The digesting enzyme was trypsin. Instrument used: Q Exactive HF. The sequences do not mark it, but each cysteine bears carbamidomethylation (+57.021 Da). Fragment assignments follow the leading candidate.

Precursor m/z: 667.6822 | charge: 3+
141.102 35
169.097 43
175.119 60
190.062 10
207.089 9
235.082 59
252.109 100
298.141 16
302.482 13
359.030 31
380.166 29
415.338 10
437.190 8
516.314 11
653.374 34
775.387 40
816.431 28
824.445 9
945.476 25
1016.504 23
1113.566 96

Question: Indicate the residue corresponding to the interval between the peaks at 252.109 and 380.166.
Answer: Observed 128.057, residue mass 128.059, matched to glutamine (Q).

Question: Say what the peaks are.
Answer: y1 +R at 175.119, y4 +LLD at 516.314, y5 +H at 653.374, y6 +Y at 816.431, y7 +E at 945.476, y8 +A at 1016.504, y9 +P at 1113.566, b2 +NH at 252.109, b3 +Q at 380.166, b4 +G at 437.190, b8 at 775.387, b2-NH3 at 235.082, internal PA-CO at 141.102, internal PA at 169.097, internal PAE at 298.141

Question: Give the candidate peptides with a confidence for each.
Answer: NHQGPLAGLPAEYHLLDR, probability 99%

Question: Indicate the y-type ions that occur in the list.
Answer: y1, y4, y5, y6, y7, y8 and y9.

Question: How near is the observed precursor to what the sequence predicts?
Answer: Using the theoretical m/z of 667.6815, one obtains an error of +1.0 ppm.

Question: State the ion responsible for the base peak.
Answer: Ion b2 is the peak at m/z 252.109: the first 2 residues (NH), charge 1+.

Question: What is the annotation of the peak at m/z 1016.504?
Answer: The ion y8 accounts for m/z 1016.504: the last 8 residues (AEYHLLDR), charge 1+.